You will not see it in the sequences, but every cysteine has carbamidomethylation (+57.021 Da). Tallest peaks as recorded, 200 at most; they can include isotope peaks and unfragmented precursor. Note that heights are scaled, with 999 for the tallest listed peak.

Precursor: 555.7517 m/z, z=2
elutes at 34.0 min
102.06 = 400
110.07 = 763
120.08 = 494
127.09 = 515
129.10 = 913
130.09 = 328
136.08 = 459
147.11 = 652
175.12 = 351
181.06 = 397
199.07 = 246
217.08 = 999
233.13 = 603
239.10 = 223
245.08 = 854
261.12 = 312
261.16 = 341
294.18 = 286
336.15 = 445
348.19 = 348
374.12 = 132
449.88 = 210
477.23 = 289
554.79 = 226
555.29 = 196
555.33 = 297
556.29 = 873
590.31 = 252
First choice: DEEFIESNK
P(correct): 99%
Also possible: none close
Molecular formula: C47H71N11O20
Calculated monoisotopic mass: 1109.4877 Da
Error: +1.0 ppm
Backbone bonds with an ion: 7 of 8
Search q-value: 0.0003
Protein: Ceruloplasmin (CP, F6PQ46)
Position in protein: 947-955
Species: Equus caballus
Neutral mass: 1109.489 Da
Specificity: one end was not made by the enzyme
Annotation:
ion	m/z
Imm-E	102.06
Imm-F	120.08
y1-H2O	129.10
y1-NH3	130.09
y1	147.11
a2	217.08
b2	245.08
y2	261.16
y3	348.19
b3	374.12
y4	477.23
y5	590.31

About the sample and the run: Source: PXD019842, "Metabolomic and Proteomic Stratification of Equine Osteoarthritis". Source species: Equus caballus. Enzyme used for proteolysis: trypsin. Data acquired on Q Exactive.